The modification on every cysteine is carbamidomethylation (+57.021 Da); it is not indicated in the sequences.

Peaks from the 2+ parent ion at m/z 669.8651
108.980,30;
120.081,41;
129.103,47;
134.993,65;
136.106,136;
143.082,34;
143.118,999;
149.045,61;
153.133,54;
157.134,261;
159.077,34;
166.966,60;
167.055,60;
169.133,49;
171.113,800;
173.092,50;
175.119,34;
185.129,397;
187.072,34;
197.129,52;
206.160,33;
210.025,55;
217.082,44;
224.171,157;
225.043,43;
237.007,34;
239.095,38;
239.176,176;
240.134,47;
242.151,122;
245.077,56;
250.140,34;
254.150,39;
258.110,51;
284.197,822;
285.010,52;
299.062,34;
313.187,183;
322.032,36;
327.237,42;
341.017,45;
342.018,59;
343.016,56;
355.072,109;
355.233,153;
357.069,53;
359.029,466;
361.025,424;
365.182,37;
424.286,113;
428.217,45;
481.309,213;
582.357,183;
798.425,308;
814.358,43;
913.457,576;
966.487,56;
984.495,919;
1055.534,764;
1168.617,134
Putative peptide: GILAADESTGSIAK(+6.02)
Reliability: 0.99
Not ruled out: nothing close
Molecular formula: C50[13C]6H97N15O22 | Monoisotopic mass: 1337.7134 Da | Cleavages seen: 10 of 13
What each peak is: 136.11 (y1-NH3), 143.08 (int. AA), 143.12 (a2), 153.13 (y1), 157.13 (int. LA-CO), 159.08 (int. TG), 171.11 (b2), 185.13 (int. LA), 187.07 (int. AD), 206.16 (y2-H2O), 217.08 (int. ES), 224.17 (y2), 245.08 (int. DE), 258.11 (int. AAD), 284.20 (b3), 327.24 (a4), 355.23 (b4), 424.29 (y4), 481.31 (y5), 582.36 (y6), 798.43 (y8), 913.46 (y9), 966.49 (y10-H2O), 984.50 (y10), 1055.53 (y11), 1168.62 (y12)

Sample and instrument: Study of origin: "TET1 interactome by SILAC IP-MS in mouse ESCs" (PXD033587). Species: Mus musculus. Sample details: material: embryonic stem cells; silac mix: Tet1 FLAG IP (light) vs empty vector IP (heavy). The protease here was trypsin. MS2 spectra: HCD, acquired on LTQ Orbitrap Velos.